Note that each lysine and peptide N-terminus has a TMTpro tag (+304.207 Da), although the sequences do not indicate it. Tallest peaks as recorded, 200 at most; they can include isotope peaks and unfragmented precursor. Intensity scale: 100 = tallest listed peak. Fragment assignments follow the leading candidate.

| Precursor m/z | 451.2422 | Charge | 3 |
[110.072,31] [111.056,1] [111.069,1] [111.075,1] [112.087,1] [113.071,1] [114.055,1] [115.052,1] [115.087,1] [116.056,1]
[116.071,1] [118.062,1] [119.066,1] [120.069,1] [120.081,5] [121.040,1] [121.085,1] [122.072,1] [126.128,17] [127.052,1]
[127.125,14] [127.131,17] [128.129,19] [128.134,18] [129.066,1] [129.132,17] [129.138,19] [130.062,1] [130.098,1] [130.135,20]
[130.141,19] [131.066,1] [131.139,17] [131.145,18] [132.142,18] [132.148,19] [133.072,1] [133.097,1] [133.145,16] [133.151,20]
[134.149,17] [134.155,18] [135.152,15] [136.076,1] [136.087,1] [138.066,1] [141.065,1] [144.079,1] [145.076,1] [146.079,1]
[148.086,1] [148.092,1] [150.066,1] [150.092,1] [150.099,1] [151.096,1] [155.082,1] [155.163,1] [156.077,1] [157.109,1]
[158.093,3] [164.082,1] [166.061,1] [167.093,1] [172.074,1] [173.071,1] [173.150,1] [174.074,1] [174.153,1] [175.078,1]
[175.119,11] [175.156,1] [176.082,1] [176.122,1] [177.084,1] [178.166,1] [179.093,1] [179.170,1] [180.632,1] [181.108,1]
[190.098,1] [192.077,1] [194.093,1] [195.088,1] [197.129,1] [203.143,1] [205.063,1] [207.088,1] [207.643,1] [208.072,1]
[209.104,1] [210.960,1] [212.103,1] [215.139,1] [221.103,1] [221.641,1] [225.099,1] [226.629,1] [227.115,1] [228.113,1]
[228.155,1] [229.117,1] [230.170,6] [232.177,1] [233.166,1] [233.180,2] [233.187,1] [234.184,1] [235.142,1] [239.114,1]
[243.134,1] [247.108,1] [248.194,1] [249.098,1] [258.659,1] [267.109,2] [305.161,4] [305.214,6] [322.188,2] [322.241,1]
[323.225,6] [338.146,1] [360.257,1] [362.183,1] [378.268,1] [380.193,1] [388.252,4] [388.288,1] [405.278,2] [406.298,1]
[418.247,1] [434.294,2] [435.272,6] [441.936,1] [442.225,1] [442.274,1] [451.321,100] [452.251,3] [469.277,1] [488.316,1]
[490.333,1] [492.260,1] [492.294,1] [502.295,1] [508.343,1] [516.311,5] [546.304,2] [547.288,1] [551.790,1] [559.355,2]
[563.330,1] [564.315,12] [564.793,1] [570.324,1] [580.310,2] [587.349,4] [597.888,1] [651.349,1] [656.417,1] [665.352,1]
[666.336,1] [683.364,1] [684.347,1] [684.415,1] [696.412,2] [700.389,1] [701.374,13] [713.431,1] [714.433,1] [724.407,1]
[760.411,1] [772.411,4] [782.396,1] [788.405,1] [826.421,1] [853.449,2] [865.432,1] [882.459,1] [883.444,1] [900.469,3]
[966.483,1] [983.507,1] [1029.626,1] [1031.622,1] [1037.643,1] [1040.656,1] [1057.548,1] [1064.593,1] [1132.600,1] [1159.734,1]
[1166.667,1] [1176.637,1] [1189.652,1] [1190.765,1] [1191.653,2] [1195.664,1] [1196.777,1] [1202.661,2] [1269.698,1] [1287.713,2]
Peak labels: y_1 +R at 175.119, y_2 +F at 322.188, y_3 +L at 435.272, y_4 +E at 564.315, y_5 +H at 701.374, y_6 +A at 772.411, y_7 +Q at 900.469, b_2 +M[Oxidation]Q at 580.310, b_3 +A at 651.349, b_4 +H at 788.405, y_1-H2O at 157.109, y_1-NH3 at 158.093, y_2-NH3 at 305.161, y_3-NH3 at 418.247, y_4-H2O at 546.304, y_4-NH3 at 547.288, y_5-H2O at 683.364, y_5-NH3 at 684.347, y_7-H2O at 882.459, y_7-NH3 at 883.444, y_7-NH3++ at 442.225, b_2-CH4SO at 516.311, b_3-CH4SO at 587.349, b_4-CH4SO at 724.407, b_5-CH4SO at 853.449, a_4 at 760.411, internal AH-CO at 181.108, internal AH at 209.104, internal EL-CO at 215.139, internal HE-CO at 239.114, internal EL at 243.134, internal HE-H2O at 249.098, internal HE at 267.109, internal AHE at 338.146, internal HEL-H2O at 362.183, internal HEL at 380.193, immonium H at 110.072, immonium R-NH3 at 112.087, immonium F at 120.081, tag ion at 305.214, reporter ion at 126.128, reporter ion at 127.125, reporter ion at 127.131, reporter ion at 128.129, reporter ion at 128.134, reporter ion at 129.132, reporter ion at 129.138, reporter ion at 130.135, reporter ion at 130.141, reporter ion at 131.139, reporter ion at 131.145, reporter ion at 132.142, reporter ion at 132.148, reporter ion at 133.145, reporter ion at 133.151, reporter ion at 134.149, reporter ion at 134.155, reporter ion at 135.152, immonium H 13C at 111.075, immonium F 13C at 121.085, y_1 13C at 176.122
Call: M[Oxidation]QAHELFR
Estimated confidence: near certain, 99%
Modifications: oxidation on M1
Intensity explained: 69%
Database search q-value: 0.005
Protein match: Long-chain-fatty-acid--CoA ligase 1 (ACSL1, P33121)
Protein positions: 1-8
Organism: Homo sapiens
Precursor neutral mass: 1350.705 Da
Order not fixed by the main ion series: none

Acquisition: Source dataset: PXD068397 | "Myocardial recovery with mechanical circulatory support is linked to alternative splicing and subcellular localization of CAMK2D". The sample is from Homo sapiens. The protease here was trypsin. The spectra were recorded on Q Exactive HF-X. Multiply charged fragments may be listed at their singly charged m/z, since the data were charge-deconvoluted.